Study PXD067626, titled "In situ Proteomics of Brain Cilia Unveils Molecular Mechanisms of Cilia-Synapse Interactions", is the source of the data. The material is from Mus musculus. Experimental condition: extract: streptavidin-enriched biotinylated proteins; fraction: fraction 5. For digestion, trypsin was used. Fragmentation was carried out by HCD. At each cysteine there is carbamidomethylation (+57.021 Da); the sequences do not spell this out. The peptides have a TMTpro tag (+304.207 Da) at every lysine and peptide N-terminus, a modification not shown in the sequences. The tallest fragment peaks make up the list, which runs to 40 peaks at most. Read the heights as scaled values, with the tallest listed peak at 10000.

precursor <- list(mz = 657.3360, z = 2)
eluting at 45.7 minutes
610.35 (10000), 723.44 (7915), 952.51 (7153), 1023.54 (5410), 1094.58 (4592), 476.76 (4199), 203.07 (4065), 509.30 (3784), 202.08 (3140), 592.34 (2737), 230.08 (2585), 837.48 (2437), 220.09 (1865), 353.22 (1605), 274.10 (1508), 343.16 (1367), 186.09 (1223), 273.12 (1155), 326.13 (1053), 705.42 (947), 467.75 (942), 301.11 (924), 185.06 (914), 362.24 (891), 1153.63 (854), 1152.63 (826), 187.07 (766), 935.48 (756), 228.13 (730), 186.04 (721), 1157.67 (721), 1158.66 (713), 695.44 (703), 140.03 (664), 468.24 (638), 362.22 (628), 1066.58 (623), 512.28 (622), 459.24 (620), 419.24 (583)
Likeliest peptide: GFTLNDAANS
Posterior probability: 0.99
Molecular formula: C50[13C]7H89N13[15N]2O20
Error: -0.7 ppm
Species: Mus musculus
Peptide ends: one end was not made by the enzyme
Annotated peaks: int(AN) at 186.09, int(DA) at 187.07, y2-H2O at 202.08, y2-NH3 at 203.07, y2 at 220.09, int(LN) at 228.13, int(ND) at 230.08, y3-H2O at 273.12, y3-NH3 at 274.10, int(NDA) at 301.11, int(LND) at 343.16, b1 at 362.24, b2 at 509.30, b3-H2O at 592.34, b3 at 610.35, a4 at 695.44, b4-H2O at 705.42, b4 at 723.44, b5 at 837.48, b6-NH3 at 935.48, b6 at 952.51, b7 at 1023.54, a8 at 1066.58, b8 at 1094.58